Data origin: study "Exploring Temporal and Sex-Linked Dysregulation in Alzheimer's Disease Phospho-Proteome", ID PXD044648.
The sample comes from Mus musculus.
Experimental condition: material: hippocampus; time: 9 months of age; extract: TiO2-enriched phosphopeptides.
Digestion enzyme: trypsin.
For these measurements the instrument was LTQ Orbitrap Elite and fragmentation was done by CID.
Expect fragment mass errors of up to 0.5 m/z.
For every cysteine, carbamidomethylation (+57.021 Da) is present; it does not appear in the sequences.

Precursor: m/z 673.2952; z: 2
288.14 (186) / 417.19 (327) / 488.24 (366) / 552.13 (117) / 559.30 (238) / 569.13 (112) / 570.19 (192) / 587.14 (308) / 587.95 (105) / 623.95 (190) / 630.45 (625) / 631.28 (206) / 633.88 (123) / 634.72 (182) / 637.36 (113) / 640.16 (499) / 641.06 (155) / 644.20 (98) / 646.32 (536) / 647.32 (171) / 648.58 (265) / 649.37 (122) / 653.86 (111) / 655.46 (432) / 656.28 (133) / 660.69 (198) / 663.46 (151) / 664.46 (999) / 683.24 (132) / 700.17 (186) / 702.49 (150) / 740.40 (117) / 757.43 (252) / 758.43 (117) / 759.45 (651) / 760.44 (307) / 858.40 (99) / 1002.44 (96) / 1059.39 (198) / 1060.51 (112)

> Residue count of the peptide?
The peptide is 12 residues long.

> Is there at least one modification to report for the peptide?
Yes. To be listed: phosphorylation on Y5.

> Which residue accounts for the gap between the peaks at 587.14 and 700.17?
Delta = 113.03; match: leucine or isoleucine (L/I) (residue mass 113.08).

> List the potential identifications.
DGNGY[Phospho]ISAAELR (confidence 0.99)

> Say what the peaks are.
y2 288.14, y3 417.19, y4 488.24, y5 559.30, y6 646.32, y7 759.45, y8 1002.44, y9 1059.39, b5 587.14, b6 700.17, b8 858.40, b5-H2O 569.13, b5-NH3 570.19, b6-NH3 683.24, prec-H2O(2+) 664.46, b5 13C 587.95, y6 13C 647.32, y7 13C 760.44, y9 13C 1060.51

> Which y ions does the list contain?
y2, y3, y4, y5, y6, y7, y8 and y9.

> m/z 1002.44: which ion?
Identity of m/z 1002.44: y8 - the last 8 residues (YISAAELR), charge 1+.

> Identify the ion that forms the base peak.
That's prec-H2O(2+) at m/z 664.46, in other words the whole peptide after loss of water.